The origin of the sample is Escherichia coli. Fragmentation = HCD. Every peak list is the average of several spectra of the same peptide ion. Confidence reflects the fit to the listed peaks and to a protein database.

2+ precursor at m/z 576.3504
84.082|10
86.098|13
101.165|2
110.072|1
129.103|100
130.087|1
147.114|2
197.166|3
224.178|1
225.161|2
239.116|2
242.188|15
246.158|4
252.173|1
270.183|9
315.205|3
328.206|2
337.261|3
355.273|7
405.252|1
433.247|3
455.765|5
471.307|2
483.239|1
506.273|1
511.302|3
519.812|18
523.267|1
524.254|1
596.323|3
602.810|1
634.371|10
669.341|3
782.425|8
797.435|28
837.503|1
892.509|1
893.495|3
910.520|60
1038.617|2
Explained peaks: {"immonium K-NH3": 84.08, "immonium L/I": 86.10, "y1-H2O": 129.10, "y1-NH3": 130.09, "y1": 147.11, "b2-H2O": 224.18, "b2-NH3": 225.16, "b2": 242.19, "y3": 315.21, "b3-H2O": 337.26, "b3": 355.27, "int(KLY)": 405.25, "y7++": 455.77, "y4": 471.31, "int(YYR)": 483.24, "y8-NH3++": 511.30, "y8++": 519.81, "int(LYYR)": 596.32, "y5": 634.37, "y6": 797.44, "b6": 837.50, "y7-NH3": 893.50, "y7": 910.52, "y8": 1038.62}
Top candidate: IKLYYRPAK
Assignment confidence: 99%
Calculated mass: 1150.6863 Da; Bonds covered: 7 of 8; Protein: Chaperone protein FimC (fimC, P31697); Position in protein: 147-155; Taxon: Escherichia coli